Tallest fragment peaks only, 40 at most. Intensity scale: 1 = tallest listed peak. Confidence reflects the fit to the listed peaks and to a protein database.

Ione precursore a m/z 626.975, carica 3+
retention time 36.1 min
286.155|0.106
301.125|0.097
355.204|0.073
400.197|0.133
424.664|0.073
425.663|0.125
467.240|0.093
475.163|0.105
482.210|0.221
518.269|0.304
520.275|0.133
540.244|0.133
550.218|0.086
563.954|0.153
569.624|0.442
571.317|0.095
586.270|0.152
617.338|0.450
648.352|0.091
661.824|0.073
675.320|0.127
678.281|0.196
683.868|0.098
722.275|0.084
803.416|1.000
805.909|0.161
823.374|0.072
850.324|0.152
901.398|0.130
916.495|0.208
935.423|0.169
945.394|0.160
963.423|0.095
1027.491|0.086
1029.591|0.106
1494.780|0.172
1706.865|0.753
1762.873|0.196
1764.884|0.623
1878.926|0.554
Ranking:
* NGPDEAHQ(+0.98)LLWVYHAK	50%
* N(+0.98)GPDEAHQLLWVYHAK	40%
The doubt is over which residue is modified.
Species: Caulobacter vibrioides
Measured neutral mass: 1877.903 Da
Matched peaks for the first candidate: [(355.204, "y3"), (518.269, "y4"), (617.338, "y5"), (803.416, "y6"), (916.495, "y7"), (1029.591, "y8"), (648.352, "y10++"), (683.868, "y11++"), (805.909, "y13++"), (1764.884, "y15"), (850.324, "b8"), (425.663, "b8++"), (963.423, "b9"), (482.210, "b9++"), (571.317, "y9-NH3++"), (945.394, "b9-H2O"), (935.423, "a9"), (286.155, "int WV"), (400.197, "int VYH")]

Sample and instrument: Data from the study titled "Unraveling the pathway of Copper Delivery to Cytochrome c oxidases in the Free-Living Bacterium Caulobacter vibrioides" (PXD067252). Sample species: Caulobacter vibrioides NA1000. The sample: strain: NA1000; material: whole cells. The proteins had been digested by trypsin. Spectra were acquired on timsTOF Pro.